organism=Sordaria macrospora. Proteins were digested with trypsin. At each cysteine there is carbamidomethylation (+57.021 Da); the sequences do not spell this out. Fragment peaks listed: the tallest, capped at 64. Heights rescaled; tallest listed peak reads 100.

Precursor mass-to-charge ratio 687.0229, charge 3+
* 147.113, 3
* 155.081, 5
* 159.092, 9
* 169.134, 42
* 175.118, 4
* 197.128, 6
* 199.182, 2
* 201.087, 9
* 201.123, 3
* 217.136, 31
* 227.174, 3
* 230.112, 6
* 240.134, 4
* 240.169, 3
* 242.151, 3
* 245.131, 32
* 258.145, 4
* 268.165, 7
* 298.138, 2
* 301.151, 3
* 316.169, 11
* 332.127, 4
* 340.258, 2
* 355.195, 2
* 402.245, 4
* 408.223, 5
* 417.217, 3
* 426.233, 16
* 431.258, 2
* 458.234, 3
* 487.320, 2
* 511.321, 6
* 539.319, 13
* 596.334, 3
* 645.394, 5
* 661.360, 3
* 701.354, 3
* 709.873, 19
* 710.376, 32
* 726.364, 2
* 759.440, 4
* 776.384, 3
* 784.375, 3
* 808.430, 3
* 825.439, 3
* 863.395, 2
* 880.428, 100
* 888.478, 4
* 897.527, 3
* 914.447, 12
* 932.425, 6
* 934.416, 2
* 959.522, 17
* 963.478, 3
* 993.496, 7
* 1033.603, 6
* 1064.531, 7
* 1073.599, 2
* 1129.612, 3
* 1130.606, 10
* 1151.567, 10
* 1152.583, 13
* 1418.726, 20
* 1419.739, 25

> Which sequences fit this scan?
LMAEPVPGISAIPHEDNLR - high

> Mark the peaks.
* 155.081 = int(PG)
* 169.134 = int(PV-CO)
* 175.118 = y1
* 197.128 = int(PV)
* 201.087 = int(AE)
* 201.123 = int(IS)
* 217.136 = a2
* 240.134 = int(GIS-H2O)
* 245.131 = b2
* 258.145 = int(GIS)
* 268.165 = int(PGI)
* 298.138 = int(AEP)
* 316.169 = b3
* 332.127 = int(MAE)
* 355.195 = int(PGIS)
* 402.245 = y3
* 426.233 = int(PGISA)
* 539.319 = int(PGISAI)
* 661.360 = y12²⁺
* 701.354 = y13-NH3²⁺
* 709.873 = y13²⁺
* 710.376 = y13²⁺ isotope
* 863.395 = y7-NH3
* 880.428 = y7
* 993.496 = y8
* 1064.531 = y9
* 1151.567 = y10
* 1418.726 = y13
* 1419.739 = y13 isotope

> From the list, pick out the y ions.
y1, y3, y7, y8, y9, y10, y12 and y13.

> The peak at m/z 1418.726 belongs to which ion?
m/z 1418.726 represents y13, namely the last 13 residues (PGISAIPHEDNLR), charge 1+.